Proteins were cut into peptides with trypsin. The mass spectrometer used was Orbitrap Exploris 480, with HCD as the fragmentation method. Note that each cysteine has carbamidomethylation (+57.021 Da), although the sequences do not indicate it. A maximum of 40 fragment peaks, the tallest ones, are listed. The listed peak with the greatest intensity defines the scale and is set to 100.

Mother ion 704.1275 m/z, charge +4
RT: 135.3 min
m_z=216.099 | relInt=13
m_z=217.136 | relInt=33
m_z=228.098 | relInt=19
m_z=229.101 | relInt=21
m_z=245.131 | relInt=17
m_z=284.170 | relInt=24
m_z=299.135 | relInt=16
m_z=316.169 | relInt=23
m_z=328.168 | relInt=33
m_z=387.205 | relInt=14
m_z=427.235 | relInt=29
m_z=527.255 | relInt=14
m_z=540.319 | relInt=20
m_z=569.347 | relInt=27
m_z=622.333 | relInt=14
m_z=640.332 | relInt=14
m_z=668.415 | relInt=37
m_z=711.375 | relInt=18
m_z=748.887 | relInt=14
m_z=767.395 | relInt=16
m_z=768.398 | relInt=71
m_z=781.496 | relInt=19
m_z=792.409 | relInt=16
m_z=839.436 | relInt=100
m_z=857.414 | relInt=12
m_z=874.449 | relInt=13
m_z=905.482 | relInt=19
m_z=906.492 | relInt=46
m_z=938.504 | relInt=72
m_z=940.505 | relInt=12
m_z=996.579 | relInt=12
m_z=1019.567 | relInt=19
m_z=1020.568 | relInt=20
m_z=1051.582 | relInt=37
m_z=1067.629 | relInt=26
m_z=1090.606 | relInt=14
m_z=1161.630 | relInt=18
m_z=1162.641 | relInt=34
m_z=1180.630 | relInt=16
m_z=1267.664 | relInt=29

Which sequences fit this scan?
KLPMVVLTNAYSASASEIVAGALQDHK (99%)

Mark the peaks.
284.17 -> y(2), 527.26 -> y(4), 640.33 -> y(5), 711.38 -> y(6), 768.40 -> y(7), 839.44 -> y(8), 938.50 -> y(9), 1051.58 -> y(10), 1180.63 -> y(11), 1267.66 -> y(12), 748.89 -> y(15)²⁺, 792.41 -> y(16)²⁺, 569.35 -> b(5), 668.42 -> b(6), 781.50 -> b(7), 996.58 -> b(9), 1067.63 -> b(10), 622.33 -> y(5)-H2O, 216.10 -> int TN, 229.10 -> int PM, 328.17 -> int PMV, 427.24 -> int PMVV, 540.32 -> int PMVVL

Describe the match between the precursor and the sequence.
m/z calculated: 704.1271. Resulting error: +0.6 ppm.

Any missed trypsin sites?
Number missed: 1, directly after K1.

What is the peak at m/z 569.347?
The signal at m/z 569.347 corresponds to b(5), namely the first 5 residues (KLPMV), charge 1+.

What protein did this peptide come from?
C-terminal processing peptidase (ctpA, Q1LRU0), residues 302 to 328.